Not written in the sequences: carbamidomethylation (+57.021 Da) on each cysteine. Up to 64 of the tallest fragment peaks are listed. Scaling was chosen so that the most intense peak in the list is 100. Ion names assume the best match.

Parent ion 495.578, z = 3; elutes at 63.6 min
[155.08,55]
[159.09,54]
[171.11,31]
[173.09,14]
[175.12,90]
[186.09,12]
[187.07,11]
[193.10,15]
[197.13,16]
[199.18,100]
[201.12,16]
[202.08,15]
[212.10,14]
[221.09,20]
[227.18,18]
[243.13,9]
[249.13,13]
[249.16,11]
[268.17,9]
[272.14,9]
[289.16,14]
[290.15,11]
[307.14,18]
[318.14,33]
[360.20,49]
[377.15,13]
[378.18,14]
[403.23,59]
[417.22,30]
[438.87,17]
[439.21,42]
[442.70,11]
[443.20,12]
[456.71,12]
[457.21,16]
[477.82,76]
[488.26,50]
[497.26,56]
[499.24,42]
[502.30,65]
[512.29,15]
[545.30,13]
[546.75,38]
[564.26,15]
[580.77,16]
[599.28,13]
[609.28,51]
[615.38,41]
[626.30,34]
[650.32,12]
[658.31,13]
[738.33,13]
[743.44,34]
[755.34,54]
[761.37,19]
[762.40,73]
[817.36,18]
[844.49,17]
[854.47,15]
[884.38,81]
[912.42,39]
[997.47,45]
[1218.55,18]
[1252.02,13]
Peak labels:
b2	171.11
y1	175.12
y4(2+)	249.13
b3	268.17
y2-NH3	272.14
y2	289.16
internal PGY	318.14
y3	360.20
y11(3+)	438.87
y7(2+)	442.70
y7(2+) 13C	443.20
y4	497.26
y8(2+)	499.24
y9(2+)	580.77
y10(2+)	609.28
y5	626.30
y6	755.34
y7	884.38
y8	997.47
Assignment: AVPGYLEEEHANR (confidence 0.90)
Modified residues: none; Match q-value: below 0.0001; Residues whose order the peaks leave open: A1-V2

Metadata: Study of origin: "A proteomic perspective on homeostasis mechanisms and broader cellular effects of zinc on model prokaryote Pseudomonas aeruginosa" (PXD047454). The material is from Pseudomonas aeruginosa PAO1. Cell pellets lysed in HEPES/SDS, benzonase, DTT/iodoacetamide, magnetic bead (SP3-like) clean-up, trypsin digestion; C18 nanoLC 240-min gradient on Q Exactive, DDA top10 and DIA 24 m/z windows. The sample: material: cells; medium: M9 minimal medium; time: 16 h (mid-log phase). The peptides result from digestion with trypsin. Instrument | Q Exactive.